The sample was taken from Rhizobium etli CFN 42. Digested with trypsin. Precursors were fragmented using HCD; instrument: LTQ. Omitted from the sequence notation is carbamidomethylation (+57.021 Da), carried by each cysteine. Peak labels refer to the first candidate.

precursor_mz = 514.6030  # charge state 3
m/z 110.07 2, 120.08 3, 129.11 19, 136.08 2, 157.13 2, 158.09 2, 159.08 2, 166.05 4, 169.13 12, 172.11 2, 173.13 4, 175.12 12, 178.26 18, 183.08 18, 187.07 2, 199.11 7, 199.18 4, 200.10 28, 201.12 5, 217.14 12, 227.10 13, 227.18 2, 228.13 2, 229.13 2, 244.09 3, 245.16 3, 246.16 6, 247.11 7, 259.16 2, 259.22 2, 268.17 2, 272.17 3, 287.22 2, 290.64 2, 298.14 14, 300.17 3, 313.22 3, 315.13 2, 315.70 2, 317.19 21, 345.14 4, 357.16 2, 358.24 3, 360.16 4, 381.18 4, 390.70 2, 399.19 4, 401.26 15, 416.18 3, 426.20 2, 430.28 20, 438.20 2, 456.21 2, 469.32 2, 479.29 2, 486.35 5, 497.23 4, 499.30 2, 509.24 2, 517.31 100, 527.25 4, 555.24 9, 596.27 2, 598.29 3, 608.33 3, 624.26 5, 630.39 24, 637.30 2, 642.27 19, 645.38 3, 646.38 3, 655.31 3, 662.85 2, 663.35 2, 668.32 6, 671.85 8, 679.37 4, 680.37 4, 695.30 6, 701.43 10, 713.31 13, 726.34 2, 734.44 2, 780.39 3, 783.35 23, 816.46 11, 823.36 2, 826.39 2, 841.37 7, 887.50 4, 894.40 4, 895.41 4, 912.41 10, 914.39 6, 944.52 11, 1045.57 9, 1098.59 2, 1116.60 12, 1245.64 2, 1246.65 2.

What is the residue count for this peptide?
16 amino acid residues.

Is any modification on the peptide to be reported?
No modification to report.

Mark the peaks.
175.12 y1 +R; 246.16 y2 +A; 317.19 y3 +A; 430.28 y4 +L; 517.31 y5 +S; 259.16 y5^2+; 630.39 y6 +I; 315.70 y6^2+; 701.43 y7 +A; 816.46 y8 +D; 887.50 y9 +A; 944.52 y10 +G; 1045.57 y11 +T; 1116.60 y12 +A; 1245.64 y13 +E; 671.85 y14^2+ +P; 200.10 b2 +AQ; 426.20 b4 +PE; 497.23 b5 +A; 598.29 b6 +T; 655.31 b7 +G; 726.34 b8 +A; 841.37 b9 +D; 912.41 b10 +A; 158.09 y1-NH3; 229.13 y2-NH3; 300.17 y3-NH3; 499.30 y5-H2O; 1098.59 y12-H2O; 662.85 y14-H2O^2+; 183.08 b2-NH3; 637.30 b7-H2O; 823.36 b9-H2O; 894.40 b10-H2O; 172.11 a2; 159.08 int TG; 173.13 int IS-CO; 187.07 int AD; 199.11 int PE-CO; 201.12 int IS; 227.10 int PE; 244.09 int GAD; 298.14 int PEA; 315.13 int GADA; 345.14 int TGAD; 399.19 int PEAT; 456.21 int PEATG; 527.25 int PEATGA; 663.35 y14-H2O^2+ isotope; 895.41 b10-H2O isotope; 1246.65 y13 isotope

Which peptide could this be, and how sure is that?
AQPEATGADAISLAAR
Conf.: 99%
Lower-ranked matches: none

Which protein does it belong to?
Pyruvate kinase (pykA, Q2K4D8), residues 349 to 364.

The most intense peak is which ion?
m/z 517.31 corresponds to y5, i.e. the last 5 residues (SLAAR), charge 1+.

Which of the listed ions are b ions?
b2, b4, b5, b6, b7, b8, b9 and b10.